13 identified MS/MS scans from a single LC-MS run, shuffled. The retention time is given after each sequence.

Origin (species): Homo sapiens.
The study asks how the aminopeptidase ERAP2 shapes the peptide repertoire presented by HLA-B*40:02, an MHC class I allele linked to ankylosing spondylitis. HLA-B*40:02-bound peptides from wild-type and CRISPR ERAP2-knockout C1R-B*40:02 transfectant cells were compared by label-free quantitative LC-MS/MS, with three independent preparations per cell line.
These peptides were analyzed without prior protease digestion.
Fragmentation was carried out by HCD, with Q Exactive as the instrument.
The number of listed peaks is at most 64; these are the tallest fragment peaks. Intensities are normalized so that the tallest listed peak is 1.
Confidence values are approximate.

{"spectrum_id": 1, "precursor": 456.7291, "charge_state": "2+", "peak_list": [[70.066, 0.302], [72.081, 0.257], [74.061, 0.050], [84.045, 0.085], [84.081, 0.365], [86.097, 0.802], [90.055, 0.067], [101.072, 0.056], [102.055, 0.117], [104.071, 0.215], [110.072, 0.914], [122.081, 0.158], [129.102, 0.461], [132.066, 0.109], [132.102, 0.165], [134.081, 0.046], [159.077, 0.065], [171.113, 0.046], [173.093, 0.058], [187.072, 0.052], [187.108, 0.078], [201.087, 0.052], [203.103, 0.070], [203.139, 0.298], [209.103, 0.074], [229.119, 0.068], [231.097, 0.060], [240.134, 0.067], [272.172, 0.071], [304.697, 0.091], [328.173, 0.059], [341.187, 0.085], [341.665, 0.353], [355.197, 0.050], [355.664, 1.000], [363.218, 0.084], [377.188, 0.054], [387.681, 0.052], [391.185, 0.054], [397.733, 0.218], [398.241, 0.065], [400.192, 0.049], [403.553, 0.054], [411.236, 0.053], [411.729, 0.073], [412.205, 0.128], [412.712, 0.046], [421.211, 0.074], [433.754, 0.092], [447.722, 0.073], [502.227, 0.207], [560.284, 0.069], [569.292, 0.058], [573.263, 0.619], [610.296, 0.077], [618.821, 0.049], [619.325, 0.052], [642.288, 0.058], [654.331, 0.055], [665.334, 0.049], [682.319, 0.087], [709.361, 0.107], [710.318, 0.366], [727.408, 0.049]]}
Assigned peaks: Imm-T 74.061, Imm-E-18 84.045, Imm-L/I 86.097, y1 90.055, Imm-E 102.055, Imm-H 110.072, int DA-28 159.077, int DA 187.072, int ET-28 203.103, y2 203.139, int AH 209.103, int ET 231.097, b6^2 355.664, y4 411.236, b7^2 412.205, prec-18^2 447.722, b4 502.227, b5 573.263, b6 710.318
Best match: RETDAHLA
ID confidence: 0.90
Recorded at 18.5 min

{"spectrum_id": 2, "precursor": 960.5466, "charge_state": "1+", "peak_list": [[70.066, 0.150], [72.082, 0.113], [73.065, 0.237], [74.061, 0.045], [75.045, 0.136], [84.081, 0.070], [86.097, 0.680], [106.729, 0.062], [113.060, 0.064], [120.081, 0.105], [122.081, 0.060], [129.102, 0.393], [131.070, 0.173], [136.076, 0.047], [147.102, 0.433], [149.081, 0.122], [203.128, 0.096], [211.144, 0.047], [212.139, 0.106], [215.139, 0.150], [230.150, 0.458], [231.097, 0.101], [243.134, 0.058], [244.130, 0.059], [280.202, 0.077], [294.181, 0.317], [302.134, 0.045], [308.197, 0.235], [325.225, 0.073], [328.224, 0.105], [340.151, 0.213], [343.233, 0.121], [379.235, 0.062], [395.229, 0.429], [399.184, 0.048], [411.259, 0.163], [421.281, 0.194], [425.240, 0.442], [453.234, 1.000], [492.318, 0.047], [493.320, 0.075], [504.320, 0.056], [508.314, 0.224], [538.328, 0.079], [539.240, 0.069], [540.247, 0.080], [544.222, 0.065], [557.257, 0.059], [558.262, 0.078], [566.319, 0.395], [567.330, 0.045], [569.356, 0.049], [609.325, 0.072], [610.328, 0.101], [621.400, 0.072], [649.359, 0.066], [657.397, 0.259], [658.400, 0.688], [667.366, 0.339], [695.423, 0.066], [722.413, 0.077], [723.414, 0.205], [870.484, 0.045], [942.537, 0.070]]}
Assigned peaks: Imm-V 72.082, Imm-T 74.061, Imm-K-17 84.081, Imm-L/I 86.097, Imm-F 120.081, y2 294.181, int ITK-18 325.225, int IIT 328.224, b3 340.151, int ITK 343.233, y3 395.229, a4 425.240, b4 453.234, y4 508.314, a5 538.328, b5 566.319, y5 621.400, b6-18 649.359, b6 667.366, prec-18 942.537
Best match: [Gln->pyro-Glu]-QEVIITKF
ID confidence: 0.90
Recorded at 88.5 min

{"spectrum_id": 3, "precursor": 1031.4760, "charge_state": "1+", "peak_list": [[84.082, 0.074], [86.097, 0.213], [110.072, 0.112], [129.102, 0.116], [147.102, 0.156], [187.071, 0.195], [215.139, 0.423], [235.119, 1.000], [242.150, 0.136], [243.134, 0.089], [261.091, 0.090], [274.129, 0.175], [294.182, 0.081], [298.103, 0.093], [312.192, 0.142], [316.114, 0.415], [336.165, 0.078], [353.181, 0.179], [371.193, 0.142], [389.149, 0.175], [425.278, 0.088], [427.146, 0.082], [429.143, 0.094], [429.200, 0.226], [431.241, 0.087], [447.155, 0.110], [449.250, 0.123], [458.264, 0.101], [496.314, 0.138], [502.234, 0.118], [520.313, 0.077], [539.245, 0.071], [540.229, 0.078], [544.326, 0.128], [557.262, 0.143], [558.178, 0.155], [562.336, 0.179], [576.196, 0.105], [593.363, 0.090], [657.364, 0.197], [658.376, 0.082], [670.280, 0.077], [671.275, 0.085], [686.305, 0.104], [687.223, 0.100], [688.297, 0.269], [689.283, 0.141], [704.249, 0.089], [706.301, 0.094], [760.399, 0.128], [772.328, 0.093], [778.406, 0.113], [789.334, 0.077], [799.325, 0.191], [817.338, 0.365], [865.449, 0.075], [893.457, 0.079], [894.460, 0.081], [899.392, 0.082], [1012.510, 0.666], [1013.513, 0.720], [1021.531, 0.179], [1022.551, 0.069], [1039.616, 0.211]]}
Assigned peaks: Imm-L/I 86.097, b2 187.071, y2 215.139, b3 316.114, int ELQ-18 353.181, int ELQ 371.193, int QME 389.149, b4 429.200, int ELQM 502.234, b5-18 539.245, b5-17 540.229, b5 557.262, b6-18 670.280, b6-17 671.275, b6 688.297, b7-18 799.325, b7 817.338
Best match: GEELQMEPV
ID confidence: 0.99
Recorded at 65.7 min

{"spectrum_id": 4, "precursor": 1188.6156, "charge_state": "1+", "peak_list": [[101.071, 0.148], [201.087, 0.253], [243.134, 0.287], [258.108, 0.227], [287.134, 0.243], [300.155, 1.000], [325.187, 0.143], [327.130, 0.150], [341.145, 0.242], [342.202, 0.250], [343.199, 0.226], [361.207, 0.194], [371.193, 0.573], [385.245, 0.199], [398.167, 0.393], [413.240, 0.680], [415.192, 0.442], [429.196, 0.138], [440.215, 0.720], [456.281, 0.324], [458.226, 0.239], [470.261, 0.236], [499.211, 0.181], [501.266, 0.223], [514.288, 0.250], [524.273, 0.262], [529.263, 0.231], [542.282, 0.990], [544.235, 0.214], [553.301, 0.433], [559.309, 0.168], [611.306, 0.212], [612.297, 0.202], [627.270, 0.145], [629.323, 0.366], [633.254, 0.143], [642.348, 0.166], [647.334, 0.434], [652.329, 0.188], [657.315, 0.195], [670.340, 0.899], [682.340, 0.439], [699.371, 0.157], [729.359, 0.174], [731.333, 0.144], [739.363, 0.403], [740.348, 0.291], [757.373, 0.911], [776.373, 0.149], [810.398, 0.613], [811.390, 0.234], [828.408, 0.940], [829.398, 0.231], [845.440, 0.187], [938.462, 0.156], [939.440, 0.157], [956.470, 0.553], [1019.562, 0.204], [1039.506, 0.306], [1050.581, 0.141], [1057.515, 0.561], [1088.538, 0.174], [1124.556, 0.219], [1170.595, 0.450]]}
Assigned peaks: Imm-Q 101.071, b2 201.087, int LE 243.134, int EQ 258.108, int QSA 287.134, b3 300.155, int EVL 342.202, y3-18 343.199, y3 361.207, int LEQ 371.193, a4 385.245, b4 413.240, int QSAQ 415.192, int LEQS 458.226, int VLEQ 470.261, y5-18 501.266, a5 514.288, b5-18 524.273, b5 542.282, y6-18 629.323, a6 642.348, y6 647.334, b6-18 652.329, b6 670.340, b7-18 739.363, b7-17 740.348, b7 757.373, y7 776.373, b8-18 810.398, b8-17 811.390, b8 828.408, b9-18 938.462, b9-17 939.440, b9 956.470, b10-18 1039.506, b10 1057.515, prec-18 1170.595
Best match: AEVLEQSAQTL
ID confidence: 0.99
Recorded at 63.3 min

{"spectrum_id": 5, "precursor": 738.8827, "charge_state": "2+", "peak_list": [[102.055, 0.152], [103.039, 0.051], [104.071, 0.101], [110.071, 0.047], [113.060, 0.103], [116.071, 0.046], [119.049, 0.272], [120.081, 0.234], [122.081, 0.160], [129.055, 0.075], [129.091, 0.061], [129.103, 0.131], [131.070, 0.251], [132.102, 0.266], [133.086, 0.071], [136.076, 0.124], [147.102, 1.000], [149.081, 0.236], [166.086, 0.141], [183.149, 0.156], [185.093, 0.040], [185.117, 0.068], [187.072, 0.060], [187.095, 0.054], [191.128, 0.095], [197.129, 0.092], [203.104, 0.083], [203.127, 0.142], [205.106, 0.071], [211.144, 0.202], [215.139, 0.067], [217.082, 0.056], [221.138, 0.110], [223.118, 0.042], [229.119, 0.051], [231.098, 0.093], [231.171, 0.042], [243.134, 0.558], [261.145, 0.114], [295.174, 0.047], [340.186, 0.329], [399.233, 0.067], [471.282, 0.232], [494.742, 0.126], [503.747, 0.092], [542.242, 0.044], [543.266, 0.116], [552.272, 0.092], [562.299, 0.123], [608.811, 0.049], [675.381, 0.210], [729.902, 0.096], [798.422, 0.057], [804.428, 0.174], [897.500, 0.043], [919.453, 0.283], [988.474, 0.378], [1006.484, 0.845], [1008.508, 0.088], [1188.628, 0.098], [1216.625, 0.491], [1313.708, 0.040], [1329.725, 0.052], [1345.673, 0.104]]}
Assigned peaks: Imm-E 102.055, y1 132.102, Imm-Y 136.076, int PL-28 183.149, int SP 185.093, int PL 211.144, y2-18 243.134, y2 261.145, int PLE 340.186, b3 399.233, y4 471.282, b8-18^2 494.742, b8^2 503.747, b9-18^2 543.266, b9^2 552.272, b4 562.299, b10^2 608.811, b5 675.381, b6 804.428, b7 919.453, b8-18 988.474, b8 1006.484, a10 1188.628, b10 1216.625, b11 1345.673
Best match: RELYLEDSPLEL
ID confidence: 0.99
Recorded at 90.8 min

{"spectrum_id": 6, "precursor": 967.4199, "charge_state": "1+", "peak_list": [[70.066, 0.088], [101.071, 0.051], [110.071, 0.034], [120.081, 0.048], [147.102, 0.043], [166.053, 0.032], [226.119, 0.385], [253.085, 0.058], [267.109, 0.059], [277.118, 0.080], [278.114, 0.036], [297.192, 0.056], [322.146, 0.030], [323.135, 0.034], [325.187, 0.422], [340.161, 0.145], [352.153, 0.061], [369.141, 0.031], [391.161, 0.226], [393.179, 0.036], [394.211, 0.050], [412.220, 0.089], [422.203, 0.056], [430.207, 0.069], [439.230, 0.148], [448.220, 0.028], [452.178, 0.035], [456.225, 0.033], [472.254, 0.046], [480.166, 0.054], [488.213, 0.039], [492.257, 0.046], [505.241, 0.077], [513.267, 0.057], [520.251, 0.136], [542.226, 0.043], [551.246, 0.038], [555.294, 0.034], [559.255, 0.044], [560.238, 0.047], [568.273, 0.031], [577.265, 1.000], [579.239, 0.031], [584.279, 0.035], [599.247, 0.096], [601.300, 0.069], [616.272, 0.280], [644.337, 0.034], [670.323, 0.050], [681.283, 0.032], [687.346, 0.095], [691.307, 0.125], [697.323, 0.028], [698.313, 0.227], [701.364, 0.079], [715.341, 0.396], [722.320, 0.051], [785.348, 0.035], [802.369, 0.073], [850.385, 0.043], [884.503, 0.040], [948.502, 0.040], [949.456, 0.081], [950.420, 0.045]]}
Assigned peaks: Imm-P 70.066, Imm-Q 101.071, Imm-F 120.081, y1 166.053, int PQ 226.119, y2 253.085, b2 277.118, int PQV 325.187, int NPQ 340.161, y3 352.153, b3 391.161, int PQVS 412.220, int NPQV 439.230, b4 488.213, y5-64 513.267, y5-18 559.255, y5-17 560.238, y5 577.265, b5-17 599.247, b5 616.272, a6 687.346, y6 691.307, b6-18 697.323, b6-17 698.313, b6 715.341, b7-17 785.348, b7 802.369
Best match: FENPQVSM[Oxidation]
ID confidence: 0.99
Recorded at 42.2 min

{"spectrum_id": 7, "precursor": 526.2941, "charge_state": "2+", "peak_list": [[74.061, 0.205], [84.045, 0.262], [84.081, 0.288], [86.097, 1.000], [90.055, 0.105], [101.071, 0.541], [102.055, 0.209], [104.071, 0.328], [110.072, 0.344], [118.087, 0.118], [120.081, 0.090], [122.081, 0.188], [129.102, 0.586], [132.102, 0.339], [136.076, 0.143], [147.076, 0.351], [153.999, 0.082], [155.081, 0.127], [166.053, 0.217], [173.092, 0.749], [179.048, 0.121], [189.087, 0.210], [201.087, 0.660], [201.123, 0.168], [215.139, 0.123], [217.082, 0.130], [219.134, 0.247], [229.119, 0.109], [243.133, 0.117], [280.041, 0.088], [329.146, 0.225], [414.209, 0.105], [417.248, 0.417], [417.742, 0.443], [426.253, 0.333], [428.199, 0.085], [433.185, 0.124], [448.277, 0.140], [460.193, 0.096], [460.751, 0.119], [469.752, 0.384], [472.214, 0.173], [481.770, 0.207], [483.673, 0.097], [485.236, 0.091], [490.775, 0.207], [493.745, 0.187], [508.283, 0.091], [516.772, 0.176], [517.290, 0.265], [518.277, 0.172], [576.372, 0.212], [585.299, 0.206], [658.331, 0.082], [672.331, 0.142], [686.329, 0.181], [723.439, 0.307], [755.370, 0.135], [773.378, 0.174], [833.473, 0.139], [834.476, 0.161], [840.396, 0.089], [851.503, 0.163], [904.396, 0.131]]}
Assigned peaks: Imm-T 74.061, Imm-E-18 84.045, Imm-K-17 84.081, Imm-L/I 86.097, Imm-Q 101.071, Imm-E 102.055, Imm-F 120.081, y1 132.102, a2 173.092, int TS 189.087, b2 201.087, y2-18 201.123, y2 219.134, b3 329.146, y7-18^2 417.248, y7-17^2 417.742, y7^2 426.253, y4 448.277, b8^2 460.751, y8-18^2 481.770, y8^2 490.775, prec-18^2 517.290, y5 576.372, y6 723.439, y7-17 834.476, y7 851.503
Best match: AEQFKKTSL
ID confidence: 0.99
Recorded at 33.8 min

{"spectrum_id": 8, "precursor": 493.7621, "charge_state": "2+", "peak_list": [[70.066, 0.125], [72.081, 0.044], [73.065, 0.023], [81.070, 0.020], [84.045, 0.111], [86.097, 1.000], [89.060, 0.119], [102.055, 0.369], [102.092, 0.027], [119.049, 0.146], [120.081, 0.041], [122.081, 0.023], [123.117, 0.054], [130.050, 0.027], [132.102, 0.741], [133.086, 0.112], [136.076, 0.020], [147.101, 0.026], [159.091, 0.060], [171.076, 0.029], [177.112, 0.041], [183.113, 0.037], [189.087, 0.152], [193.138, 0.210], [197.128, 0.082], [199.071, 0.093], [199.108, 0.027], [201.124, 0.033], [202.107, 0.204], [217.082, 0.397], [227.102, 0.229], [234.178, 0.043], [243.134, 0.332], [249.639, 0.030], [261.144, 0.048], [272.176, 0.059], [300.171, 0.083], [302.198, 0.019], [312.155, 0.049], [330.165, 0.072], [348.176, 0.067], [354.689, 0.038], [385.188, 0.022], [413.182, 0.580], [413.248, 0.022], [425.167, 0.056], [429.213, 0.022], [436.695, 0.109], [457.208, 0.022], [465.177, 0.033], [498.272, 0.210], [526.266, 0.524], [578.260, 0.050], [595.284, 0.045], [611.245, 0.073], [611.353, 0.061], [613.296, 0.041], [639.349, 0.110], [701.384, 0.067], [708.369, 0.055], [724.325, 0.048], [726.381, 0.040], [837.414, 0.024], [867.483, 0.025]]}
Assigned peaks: Imm-P 70.066, Imm-E-18 84.045, Imm-L/I 86.097, Imm-E 102.055, y1 132.102, Imm-W 159.091, int IS-18 183.113, int SE-28 189.087, int SE-18 199.071, a2 199.108, int IS 201.124, int SE 217.082, b2 227.102, y2-18 243.134, y2 261.144, int WI-28 272.176, int WI 300.171, y3-18 330.165, y3 348.176, a3 385.188, b3 413.182, int EWI 429.213, a4 498.272, b4 526.266, a5 611.353, b5 639.349, b6-18 708.369, b6 726.381, b7-18 837.414
Best match: PEWIISEL
ID confidence: 0.99
Recorded at 108.0 min

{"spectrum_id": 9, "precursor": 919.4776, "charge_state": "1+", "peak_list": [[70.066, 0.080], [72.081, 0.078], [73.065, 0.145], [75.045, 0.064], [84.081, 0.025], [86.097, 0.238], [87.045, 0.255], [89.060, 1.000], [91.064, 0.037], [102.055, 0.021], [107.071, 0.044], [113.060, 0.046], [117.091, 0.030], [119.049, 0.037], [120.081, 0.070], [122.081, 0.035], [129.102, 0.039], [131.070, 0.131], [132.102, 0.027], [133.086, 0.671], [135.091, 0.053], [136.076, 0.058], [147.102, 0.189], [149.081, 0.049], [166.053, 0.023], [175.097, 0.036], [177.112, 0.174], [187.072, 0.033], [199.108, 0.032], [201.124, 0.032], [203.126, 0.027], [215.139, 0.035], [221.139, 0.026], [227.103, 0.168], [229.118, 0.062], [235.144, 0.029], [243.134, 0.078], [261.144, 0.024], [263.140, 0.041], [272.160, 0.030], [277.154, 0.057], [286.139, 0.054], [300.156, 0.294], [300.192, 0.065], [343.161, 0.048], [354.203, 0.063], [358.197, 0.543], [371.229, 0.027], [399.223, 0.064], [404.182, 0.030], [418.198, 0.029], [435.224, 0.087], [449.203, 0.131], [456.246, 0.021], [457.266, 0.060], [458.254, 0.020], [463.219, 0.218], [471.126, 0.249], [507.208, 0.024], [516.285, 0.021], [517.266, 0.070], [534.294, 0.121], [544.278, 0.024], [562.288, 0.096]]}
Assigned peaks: Imm-P 70.066, Imm-V 72.081, Imm-L/I 86.097, Imm-E 102.055, y1 132.102, Imm-Y 136.076, b2 187.072, y2-18 243.134, y2 261.144, a3 272.160, b3 300.156, y3 358.197, a4 435.224, y4 457.266, b4 463.219, a5 534.294, b5-18 544.278, b5 562.288
Best match: GEIYVPEL
ID confidence: 0.99
Recorded at 89.5 min

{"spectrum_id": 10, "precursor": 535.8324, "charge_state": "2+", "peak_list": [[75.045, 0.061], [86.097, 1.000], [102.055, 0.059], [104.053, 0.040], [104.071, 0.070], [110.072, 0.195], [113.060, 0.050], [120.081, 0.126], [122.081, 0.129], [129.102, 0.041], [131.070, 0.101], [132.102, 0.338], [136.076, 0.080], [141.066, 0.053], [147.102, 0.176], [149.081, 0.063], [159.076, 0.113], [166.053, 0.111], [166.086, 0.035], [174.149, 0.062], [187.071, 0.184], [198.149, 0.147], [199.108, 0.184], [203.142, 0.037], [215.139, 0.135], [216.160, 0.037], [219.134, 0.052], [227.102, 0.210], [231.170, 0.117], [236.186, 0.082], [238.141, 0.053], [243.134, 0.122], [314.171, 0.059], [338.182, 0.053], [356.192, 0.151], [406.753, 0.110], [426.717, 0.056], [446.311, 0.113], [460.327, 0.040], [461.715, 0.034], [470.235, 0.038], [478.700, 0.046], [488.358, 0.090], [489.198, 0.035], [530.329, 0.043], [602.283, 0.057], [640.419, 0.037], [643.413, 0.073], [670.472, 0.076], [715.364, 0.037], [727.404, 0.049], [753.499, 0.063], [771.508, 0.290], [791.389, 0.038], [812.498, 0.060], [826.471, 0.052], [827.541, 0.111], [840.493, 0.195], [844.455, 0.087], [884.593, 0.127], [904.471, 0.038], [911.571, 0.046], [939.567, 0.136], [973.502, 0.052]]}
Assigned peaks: Imm-L/I 86.097, Imm-E 102.055, y1 132.102, a2 159.076, b2 187.071, y2 231.170, b7 727.404, y7-18 753.499, y7 771.508, a8 812.498, b8 840.493, y8 884.593, a9 911.571, b9 939.567
Best match: GEITLRGLVL
ID confidence: 0.99
Recorded at 92.9 min

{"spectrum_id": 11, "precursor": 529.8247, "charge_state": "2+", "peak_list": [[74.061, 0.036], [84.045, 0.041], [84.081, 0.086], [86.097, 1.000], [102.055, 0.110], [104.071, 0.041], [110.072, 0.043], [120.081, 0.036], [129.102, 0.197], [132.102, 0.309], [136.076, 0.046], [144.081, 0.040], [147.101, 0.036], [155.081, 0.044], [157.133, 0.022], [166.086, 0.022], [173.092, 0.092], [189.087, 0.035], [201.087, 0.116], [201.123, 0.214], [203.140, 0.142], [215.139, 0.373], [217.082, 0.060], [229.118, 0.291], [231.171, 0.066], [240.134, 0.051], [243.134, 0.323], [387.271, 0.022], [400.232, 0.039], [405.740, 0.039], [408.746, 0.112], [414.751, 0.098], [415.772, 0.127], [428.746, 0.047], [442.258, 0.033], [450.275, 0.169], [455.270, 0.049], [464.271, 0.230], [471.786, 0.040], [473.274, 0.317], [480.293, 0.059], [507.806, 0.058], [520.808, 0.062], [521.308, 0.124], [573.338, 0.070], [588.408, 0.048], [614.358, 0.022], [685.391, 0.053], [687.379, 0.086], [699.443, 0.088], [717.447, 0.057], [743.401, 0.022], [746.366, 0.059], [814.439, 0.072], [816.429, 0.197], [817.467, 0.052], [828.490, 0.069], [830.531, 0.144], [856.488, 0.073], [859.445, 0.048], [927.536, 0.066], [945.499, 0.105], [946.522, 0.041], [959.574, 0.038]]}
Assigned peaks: Imm-T 74.061, Imm-E-18 84.045, Imm-K-17 84.081, Imm-L/I 86.097, Imm-E 102.055, y1 132.102, a2 201.123, int EI-28 215.139, b2 229.118, y2 231.171, int EI 243.134, b7-18^2 405.740, b7^2 414.751, y7^2 415.772, b8-18^2 455.270, b8^2 464.271, y8-17^2 471.786, y8^2 480.293, prec-17^2 521.308, y5 588.408, y6-18 699.443, y6 717.447, b7 828.490, y7 830.531, b8 927.536, y8 959.574
Best match: VEIEKTKVL
ID confidence: 0.99
Recorded at 45.6 min

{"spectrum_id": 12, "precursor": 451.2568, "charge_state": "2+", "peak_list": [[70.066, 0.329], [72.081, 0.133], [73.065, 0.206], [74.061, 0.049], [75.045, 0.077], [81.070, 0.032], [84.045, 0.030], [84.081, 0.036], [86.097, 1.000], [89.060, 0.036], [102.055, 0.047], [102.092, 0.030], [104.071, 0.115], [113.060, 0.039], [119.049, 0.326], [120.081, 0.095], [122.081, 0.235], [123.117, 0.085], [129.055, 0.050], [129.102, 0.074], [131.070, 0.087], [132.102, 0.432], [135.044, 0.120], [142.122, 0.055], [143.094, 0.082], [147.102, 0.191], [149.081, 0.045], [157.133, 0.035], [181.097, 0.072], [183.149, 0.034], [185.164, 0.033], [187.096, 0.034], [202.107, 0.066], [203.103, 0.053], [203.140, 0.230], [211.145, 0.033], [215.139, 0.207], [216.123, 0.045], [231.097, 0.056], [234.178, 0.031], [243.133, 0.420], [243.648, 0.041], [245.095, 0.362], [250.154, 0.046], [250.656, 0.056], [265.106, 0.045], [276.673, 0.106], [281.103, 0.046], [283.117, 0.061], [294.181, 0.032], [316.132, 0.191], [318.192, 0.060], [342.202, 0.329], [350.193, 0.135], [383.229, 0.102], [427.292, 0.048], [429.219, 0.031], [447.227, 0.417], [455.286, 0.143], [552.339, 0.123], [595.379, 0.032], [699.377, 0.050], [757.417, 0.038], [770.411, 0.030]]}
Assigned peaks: Imm-P 70.066, Imm-V 72.081, Imm-E-18 84.045, Imm-L/I 86.097, Imm-E 102.055, y1 132.102, int IP-28 183.149, y2 203.140, int IP 211.145, a2 215.139, b2 243.133, int PM[Oxidation] 245.095, int PM[Oxidation]A 316.132, b3 342.202, y4-64 383.229, a4 427.292, y4-18 429.219, y4 447.227, b4 455.286, b5 552.339, y6-64 595.379, b6 699.377, b7 770.411
Best match: LEVIPM[Oxidation]AL
ID confidence: 0.99
Recorded at 85.3 min

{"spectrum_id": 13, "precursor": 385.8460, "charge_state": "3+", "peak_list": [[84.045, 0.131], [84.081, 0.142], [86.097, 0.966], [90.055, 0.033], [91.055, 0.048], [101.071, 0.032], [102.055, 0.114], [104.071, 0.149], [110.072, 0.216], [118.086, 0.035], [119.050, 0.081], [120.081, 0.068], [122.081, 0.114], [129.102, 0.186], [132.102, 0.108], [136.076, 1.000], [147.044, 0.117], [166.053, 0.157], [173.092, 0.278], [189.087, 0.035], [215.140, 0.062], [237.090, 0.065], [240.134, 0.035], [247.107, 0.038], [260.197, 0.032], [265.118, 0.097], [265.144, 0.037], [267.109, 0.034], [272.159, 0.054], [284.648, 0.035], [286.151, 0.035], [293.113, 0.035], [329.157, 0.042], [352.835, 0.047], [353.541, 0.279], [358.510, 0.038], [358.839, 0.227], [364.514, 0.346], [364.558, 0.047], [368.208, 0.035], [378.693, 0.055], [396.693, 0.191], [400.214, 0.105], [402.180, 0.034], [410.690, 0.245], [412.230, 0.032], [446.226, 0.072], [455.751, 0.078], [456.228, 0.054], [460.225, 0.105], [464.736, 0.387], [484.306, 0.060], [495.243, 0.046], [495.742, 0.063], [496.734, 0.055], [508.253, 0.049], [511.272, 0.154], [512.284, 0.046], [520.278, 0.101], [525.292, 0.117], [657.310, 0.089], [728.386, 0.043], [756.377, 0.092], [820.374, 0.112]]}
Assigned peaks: Imm-E-18 84.045, Imm-E 102.055, Imm-H 110.072, Imm-F 120.081, Imm-Y 136.076, y1 166.053, y2-64 173.092, y2 237.090, a2 265.118, y3-64 272.159, b2 293.113, prec-64^3 364.514, b6-17^2 402.180, b6^2 410.690, b7^2 460.225, y8-64^2 464.736, b8^2 495.742, y8^2 496.734, b6 820.374
Best match: YERFSHVAM[Oxidation]
ID confidence: 0.99
Recorded at 34.5 min